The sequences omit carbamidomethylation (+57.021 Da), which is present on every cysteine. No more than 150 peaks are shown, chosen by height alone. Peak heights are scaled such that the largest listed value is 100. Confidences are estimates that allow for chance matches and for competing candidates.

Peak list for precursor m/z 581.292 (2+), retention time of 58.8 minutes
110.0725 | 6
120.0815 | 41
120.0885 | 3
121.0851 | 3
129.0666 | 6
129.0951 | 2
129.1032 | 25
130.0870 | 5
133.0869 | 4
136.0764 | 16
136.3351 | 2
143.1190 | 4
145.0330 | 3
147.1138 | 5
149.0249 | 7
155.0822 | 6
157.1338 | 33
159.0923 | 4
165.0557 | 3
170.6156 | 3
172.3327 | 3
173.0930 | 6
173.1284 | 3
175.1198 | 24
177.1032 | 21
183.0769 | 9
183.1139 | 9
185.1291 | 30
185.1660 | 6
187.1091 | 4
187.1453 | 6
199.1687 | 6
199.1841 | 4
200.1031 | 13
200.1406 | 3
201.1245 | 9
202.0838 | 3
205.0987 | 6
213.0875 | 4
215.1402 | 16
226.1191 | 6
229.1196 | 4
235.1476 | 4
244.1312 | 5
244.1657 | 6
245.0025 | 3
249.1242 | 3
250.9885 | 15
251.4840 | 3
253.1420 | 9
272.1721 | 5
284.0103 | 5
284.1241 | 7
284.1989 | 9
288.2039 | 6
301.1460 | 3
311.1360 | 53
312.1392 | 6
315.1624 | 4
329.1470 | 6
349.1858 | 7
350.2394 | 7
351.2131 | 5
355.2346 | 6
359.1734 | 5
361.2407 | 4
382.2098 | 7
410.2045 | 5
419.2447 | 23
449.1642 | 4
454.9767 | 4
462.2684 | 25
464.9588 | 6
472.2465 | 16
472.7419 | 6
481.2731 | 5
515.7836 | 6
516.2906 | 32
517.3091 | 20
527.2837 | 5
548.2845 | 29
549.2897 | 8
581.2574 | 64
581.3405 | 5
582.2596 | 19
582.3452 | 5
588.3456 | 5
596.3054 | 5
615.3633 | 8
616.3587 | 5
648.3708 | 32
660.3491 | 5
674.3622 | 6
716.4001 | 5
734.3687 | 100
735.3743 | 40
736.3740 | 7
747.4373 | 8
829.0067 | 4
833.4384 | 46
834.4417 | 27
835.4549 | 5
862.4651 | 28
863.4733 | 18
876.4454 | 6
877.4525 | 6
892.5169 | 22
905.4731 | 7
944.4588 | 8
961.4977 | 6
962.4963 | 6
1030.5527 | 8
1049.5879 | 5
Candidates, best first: {"EAQVWEMLR": "99%"}
Modifications: none
Chemical formula: C51H80N14O15S
Precursor neutral mass: 1160.569 Da
Order not fixed by the main ion series: E1-A2
Peak assignments: 175.1198 -> y(1), 288.2039 -> y(2), 419.2447 -> y(3), 548.2845 -> y(4), 734.3687 -> y(5), 833.4384 -> y(6), 961.4977 -> y(7), 329.1470 -> b(3), 359.1734 -> y(5)-17^2+, 472.2465 -> y(7)-18^2+, 472.7419 -> y(7)-17^2+, 183.0769 -> b(2)-18, 311.1360 -> b(3)-18, 410.2045 -> b(4)-18, 173.0930 -> a(2), 159.0923 -> imm. W, 312.1392 -> b(3)-18 M+1, 549.2897 -> y(4) M+1, 735.3743 -> y(5) M+1, 736.3740 -> y(5) M+2, 834.4417 -> y(6) M+1, 962.4963 -> y(7) M+1

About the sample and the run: The specimen is from Homo sapiens. Digestion enzyme: trypsin. Fragmentation type: HCD.